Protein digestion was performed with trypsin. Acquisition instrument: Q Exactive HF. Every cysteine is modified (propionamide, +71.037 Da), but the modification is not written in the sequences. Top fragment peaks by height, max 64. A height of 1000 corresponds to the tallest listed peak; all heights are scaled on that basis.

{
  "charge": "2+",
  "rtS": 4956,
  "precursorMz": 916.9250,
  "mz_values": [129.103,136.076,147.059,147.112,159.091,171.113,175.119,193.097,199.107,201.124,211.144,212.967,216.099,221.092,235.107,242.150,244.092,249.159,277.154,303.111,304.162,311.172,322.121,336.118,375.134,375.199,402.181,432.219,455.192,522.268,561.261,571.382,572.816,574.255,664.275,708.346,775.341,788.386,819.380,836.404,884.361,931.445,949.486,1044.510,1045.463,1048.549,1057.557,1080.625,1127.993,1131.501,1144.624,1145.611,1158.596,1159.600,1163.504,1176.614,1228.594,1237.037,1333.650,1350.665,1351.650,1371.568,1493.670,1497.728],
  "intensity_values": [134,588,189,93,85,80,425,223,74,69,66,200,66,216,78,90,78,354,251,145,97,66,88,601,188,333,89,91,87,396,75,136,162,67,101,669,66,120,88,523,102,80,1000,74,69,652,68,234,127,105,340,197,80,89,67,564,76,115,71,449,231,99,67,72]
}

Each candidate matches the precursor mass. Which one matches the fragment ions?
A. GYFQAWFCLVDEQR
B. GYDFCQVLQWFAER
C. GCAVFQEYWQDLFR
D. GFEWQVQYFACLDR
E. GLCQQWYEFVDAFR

The answer is B, GYDFCQVLQWFAER. In terms of matched b and y ions, the counts are 3 for A, 14 for B, 3 for C, 1 for D and 2 for E.

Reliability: very strong
Fragment matches: immonium Y (136.076), immonium W (159.091), y1 (175.119), a2 (193.097), b2 (221.092), internal LQ (242.150), internal CQ (303.111), y2 (304.162), internal FC (322.121), b3 (336.118), y3 (375.199), internal CQV (402.181), y4 (522.268), y5 (708.346), y6-NH3 (819.380), y6 (836.404), b7 (884.361), y7 (949.486), y8 (1048.549), y9-H2O (1158.596), y9-H2O+i (1159.600), y9 (1176.614), y10 (1350.665), y11 (1497.728)